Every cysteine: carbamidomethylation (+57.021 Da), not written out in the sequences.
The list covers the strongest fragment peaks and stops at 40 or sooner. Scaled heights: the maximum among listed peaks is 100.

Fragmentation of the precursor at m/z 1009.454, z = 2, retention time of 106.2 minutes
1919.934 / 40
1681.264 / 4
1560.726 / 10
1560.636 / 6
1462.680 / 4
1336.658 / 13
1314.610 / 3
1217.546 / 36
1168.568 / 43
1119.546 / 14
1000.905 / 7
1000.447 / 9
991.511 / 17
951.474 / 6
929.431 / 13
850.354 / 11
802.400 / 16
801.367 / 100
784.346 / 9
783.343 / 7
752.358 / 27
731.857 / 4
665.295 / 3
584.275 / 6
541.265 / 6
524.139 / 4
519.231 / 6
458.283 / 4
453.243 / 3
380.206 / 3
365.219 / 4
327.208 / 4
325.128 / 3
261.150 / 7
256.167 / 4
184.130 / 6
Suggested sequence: VGVAMGS(+79.97)PAPAAQPGQEENK
Est. probability: 90%
Formula: C81H133N24O32PS
Explained intensity: 64%
Order not fixed by the main ion series: V1-V3, M5-S7, P8-A9, P10-A12, G15-Q16, E17-K20
Identified fragments:
y7: 801.367
y11: 1168.568
b13: 1217.546
b12-H3PO4: 991.511
b13-H3PO4: 1119.546
y13: 1336.658
y8: 929.431
b9: 850.354
p-H2O^2+: 1000.447
y7-NH3: 784.346
y4: 519.231
b7-H3PO4: 584.275
b3: 256.167
b4: 327.208
y15-H3PO4^2+: 731.857
y15-H3PO4: 1462.680
b14: 1314.610

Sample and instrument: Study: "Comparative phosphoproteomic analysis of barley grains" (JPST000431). The sample: organism: Hordeum vulgare; material: seed embryo; extract: phosphopeptide enrichment (HAMMOC). Digestion protease: trypsin. Acquisition instrument: TripleTOF 5600.